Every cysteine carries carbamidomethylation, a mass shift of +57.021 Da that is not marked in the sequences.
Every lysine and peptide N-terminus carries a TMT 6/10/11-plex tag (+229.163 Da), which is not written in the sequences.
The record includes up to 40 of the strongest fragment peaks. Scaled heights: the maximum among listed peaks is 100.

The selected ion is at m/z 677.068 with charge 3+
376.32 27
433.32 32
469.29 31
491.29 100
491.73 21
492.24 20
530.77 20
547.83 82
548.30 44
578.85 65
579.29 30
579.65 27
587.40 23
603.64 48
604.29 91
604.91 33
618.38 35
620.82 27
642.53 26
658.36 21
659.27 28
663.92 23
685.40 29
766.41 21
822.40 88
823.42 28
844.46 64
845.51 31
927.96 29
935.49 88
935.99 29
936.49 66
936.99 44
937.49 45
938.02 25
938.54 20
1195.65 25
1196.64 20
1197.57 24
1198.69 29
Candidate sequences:
1. YVPAIAHLIHSLNPVR, 0.90
Calculated mass: 2028.1836 Da | Share of listed intensity explained: 42% | Backbone bonds with an ion: 6 of 15 | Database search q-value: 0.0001 | Protein: Probable serine carboxypeptidase CPVL (CPVL, Q9H3G5) | Residues the ladder does not order: Y1-A6, S11-V15
Peak annotations: b7²⁺ (491.29) | b8²⁺ (547.83) | b9²⁺ (604.29) | b10-H2O²⁺ (663.92) | y6 (685.40) | y7 (822.40) | y7 13C (823.42) | b6 (844.46) | b6 13C (845.51) | b15²⁺ (927.96) | y8 (935.49)

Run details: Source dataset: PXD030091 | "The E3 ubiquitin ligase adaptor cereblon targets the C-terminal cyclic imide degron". The study's record names Homo sapiens and Bos taurus. The study maps C-terminal cyclic imide post-translational modifications in proteins and tests whether the E3 ligase adaptor cereblon recognises them as degrons. Proteomes of tissues (red blood cells, bovine lens) and human cell lines were profiled by TMT-labelled quantitative proteomics to see how cereblon regulates these modifications globally. Sample details: strain: HEK293T; material: cells. Protein cleavage by trypsin. Setup: Orbitrap Fusion Lumos, CID. Fragment masses are of low resolution, good to about 0.5 m/z.